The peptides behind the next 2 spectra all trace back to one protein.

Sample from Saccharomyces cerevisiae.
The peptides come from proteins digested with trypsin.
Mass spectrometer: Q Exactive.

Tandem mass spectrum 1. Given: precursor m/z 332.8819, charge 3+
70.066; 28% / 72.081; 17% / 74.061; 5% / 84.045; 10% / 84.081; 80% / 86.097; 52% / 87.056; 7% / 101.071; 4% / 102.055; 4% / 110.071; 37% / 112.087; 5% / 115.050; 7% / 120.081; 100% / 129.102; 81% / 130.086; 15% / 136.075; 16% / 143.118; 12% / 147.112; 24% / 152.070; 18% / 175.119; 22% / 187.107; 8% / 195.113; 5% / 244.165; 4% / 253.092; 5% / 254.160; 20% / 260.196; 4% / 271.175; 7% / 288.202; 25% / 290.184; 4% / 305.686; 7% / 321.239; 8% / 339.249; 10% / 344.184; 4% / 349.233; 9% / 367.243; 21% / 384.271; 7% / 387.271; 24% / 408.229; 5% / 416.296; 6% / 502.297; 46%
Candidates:
1. RPLKDVLR (99%)
Explained peaks: immonium P 70.066 | immonium V 72.081 | immonium K-NH3 84.081 | immonium L/I 86.097 | immonium R-NH3 112.087 | y1 175.119 | b2 254.160 | y2-NH3 271.175 | y2 288.202 | b5++ 305.686 | a3 339.249 | b3-H2O 349.233 | b3 367.243 | y3 387.271 | y4 502.297

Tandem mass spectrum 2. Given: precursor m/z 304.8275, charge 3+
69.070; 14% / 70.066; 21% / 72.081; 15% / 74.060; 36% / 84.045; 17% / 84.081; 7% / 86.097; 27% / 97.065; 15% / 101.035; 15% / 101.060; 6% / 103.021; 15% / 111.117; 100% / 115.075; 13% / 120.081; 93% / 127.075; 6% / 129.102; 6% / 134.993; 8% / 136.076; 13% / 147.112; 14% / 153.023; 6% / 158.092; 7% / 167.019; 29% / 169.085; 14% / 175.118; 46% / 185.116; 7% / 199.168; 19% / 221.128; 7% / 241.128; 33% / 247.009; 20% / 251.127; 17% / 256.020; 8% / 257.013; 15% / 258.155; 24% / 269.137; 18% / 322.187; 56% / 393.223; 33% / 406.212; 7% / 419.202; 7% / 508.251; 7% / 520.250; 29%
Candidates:
1. TRFDAFR (99%)
Explained peaks: a1 74.060 | immonium F 120.081 | y1-NH3 158.092 | y1 175.118 | b2-NH3 241.128 | b2 258.155 | y2 322.187 | y3 393.223 | y6++ 406.212 | int(RFD) 419.202 | y4 508.251 | b4 520.250

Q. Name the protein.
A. Anthranilate synthase component 1 (TRP2, P00899).

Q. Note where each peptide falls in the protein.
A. RPLKDVLR (143-150), TRFDAFR (394-400).

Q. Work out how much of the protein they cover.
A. Together they cover 15 out of 507 residues (3%).